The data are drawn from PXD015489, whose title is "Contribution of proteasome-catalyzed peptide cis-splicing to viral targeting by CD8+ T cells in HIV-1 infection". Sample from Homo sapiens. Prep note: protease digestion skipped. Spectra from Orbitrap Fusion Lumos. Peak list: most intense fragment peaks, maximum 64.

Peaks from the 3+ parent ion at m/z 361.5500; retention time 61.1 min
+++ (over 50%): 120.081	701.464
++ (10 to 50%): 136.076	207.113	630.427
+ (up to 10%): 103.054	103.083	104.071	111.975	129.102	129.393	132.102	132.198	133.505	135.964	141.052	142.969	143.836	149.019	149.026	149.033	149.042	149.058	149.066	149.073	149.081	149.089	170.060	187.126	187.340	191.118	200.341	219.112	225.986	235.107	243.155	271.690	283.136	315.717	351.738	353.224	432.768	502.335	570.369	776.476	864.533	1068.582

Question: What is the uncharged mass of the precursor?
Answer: 1081.628 Da, obtained as 3 × (m/z − 1.00728).

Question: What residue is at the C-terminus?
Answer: Leucine or isoleucine (L/I)

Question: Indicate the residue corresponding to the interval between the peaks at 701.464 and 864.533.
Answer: The residue mass of tyrosine (Y) is 163.063, which matches the gap of 163.069.

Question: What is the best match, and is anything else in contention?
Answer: FAYAKRTLL, 99%

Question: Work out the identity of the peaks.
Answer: 120.081 imm F, 701.464 y6, 136.076 imm Y, 207.113 int AY-28, 630.427 y5, 191.118 a2, 432.768 y7^2, 235.107 int AY, 864.533 y7, 502.335 y4, 219.112 b2, 132.102 y1, 243.155 y4-17^2, 315.717 y5^2

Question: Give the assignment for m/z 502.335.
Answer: The ion y4 accounts for m/z 502.335: the last 4 residues (RTLL), charge 1+.